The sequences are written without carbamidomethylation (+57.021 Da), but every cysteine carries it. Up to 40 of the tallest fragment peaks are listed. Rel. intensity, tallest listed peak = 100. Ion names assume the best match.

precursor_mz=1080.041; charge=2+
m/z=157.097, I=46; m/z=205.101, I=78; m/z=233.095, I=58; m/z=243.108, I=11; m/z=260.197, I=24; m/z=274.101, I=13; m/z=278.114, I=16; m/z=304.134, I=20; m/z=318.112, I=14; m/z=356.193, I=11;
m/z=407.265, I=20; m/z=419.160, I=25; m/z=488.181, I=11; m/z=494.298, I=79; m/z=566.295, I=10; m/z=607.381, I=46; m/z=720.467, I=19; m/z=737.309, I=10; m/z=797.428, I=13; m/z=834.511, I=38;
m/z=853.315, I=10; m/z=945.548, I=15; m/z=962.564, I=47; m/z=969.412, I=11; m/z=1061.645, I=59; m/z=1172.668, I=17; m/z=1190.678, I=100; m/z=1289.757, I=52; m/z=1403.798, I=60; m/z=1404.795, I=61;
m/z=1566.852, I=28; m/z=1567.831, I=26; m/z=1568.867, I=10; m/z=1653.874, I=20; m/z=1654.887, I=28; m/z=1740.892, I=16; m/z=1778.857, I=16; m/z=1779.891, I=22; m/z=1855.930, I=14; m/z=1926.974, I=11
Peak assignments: 260.197 is y2, 407.265 is y3, 494.298 is y4, 607.381 is y5, 720.467 is y6, 834.511 is y7, 962.564 is y8, 1061.645 is y9, 1190.678 is y10, 1289.757 is y11, 1403.798 is y12, 1566.852 is y13, 1653.874 is y14, 1740.892 is y15, 1855.930 is y16, 1926.974 is y17, 233.095 is b2, 304.134 is b3, 419.160 is b4, 969.412 is b9, 945.548 is y8-NH3, 1172.668 is y10-H2O, 488.181 is b5-H2O, 853.315 is b8-NH3, 205.101 is a2, 243.108 is int(QN), 274.101 is int(ADS), 278.114 is int(YN), 318.112 is int(MAD), 356.193 is int(QNI), 1404.795 is y12 M+1, 1654.887 is y14 M+1
Top hit: TMADSSYNVEVQNILSFLK (99%)
Formula: C95H151N23O32S
Intensity explained: 87%
Backbone bonds with an ion: 16 of 18
Observed mass: 2158.067 Da
Order not fixed by the main ion series: T1-M2, L18-K19

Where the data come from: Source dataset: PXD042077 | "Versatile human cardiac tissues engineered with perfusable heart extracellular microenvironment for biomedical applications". The sample was taken from Sus scrofa domesticus. Recorded for this sample: material: decellularized heart extracellular matrix hydrogel. The enzyme used for digestion was trypsin. These are HCD spectra acquired on Q Exactive HF.